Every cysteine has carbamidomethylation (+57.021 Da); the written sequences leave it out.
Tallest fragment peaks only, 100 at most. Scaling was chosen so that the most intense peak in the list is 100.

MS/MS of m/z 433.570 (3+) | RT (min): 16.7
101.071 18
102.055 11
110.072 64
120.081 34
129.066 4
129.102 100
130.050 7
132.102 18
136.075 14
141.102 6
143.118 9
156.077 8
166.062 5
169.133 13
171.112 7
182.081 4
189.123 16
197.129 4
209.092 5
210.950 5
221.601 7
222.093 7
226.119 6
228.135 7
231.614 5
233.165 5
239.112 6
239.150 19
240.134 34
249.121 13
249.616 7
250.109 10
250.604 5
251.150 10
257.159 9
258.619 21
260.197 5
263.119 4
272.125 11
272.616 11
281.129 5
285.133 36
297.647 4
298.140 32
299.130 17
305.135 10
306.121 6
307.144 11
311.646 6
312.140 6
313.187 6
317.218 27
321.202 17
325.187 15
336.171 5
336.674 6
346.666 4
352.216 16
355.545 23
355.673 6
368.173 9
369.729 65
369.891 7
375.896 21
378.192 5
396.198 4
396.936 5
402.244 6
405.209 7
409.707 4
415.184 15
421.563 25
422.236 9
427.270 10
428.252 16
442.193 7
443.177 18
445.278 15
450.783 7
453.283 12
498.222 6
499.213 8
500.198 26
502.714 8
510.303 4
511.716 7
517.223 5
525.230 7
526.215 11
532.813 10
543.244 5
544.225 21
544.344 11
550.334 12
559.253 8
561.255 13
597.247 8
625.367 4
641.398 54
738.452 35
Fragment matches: 101.071 -> a1; 110.072 -> imm H; 132.102 -> y1; 171.112 -> y2-H2O; 189.123 -> y2; 221.601 -> b4-H2O^2+; 222.093 -> b4-NH3^2+; 272.125 -> b5-H2O^2+; 272.616 -> b5-NH3^2+; 281.129 -> b5^2+; 305.135 -> b3-H2O; 306.121 -> b3-NH3; 317.218 -> y3; 321.202 -> y6^2+; 325.187 -> int. PVQ; 369.729 -> y7^2+; 422.236 -> int. PPVQ; 428.252 -> y4-NH3; 442.193 -> b4-H2O; 443.177 -> b4-NH3; 445.278 -> y4; 453.283 -> int. PVQK; 510.303 -> int. PVQKG; 543.244 -> b5-H2O; 544.225 -> b5-NH3; 544.344 -> y5; 550.334 -> int. PPVQK; 561.255 -> b5; 641.398 -> y6; 738.452 -> y7
Rank 1: QGHHTPPVQKGL, 99%
PTMs: none
Elemental formula: C57H91N19O16
Theoretical neutral mass: 1297.6891 Da
Explained intensity: 40%
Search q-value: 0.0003
Taxon: Homo sapiens
Measured neutral mass: 1297.688 Da

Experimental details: The sample originates from Homo sapiens. Conditions of this sample: material: prefrontal cortex, sarkosyl-insoluble filament extract; clinical group: FTLD-TDP type C; extract: sarkosyl-insoluble, chymotrypsin digest; fraction: 1. Enzyme: chymotrypsin. Spectra from Q Exactive Plus, fragmentation method HCD.